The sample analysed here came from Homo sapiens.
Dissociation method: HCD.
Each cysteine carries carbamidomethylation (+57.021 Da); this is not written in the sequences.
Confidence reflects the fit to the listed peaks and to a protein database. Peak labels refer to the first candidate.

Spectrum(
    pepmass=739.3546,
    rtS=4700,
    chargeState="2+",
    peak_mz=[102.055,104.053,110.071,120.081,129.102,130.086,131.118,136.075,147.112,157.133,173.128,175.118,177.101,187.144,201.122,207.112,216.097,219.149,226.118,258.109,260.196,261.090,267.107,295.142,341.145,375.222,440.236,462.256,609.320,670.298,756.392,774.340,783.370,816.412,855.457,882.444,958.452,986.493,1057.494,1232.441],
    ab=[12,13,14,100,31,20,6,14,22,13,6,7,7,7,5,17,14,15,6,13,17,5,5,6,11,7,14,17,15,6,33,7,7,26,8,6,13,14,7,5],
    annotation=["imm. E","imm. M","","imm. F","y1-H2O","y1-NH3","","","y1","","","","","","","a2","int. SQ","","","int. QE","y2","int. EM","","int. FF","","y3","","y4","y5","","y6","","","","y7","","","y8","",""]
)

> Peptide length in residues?
Length: 12 residues.

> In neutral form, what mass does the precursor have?
Taking the proton mass 1.00728 off the m/z and then multiplying by 2 gives 1476.695 Da.

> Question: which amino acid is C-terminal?
K (lysine).

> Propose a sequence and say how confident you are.
  FSQEMVFFSDLK (very strong)

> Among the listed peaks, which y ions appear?
y1, y2, y3, y4, y5, y6, y7 and y8.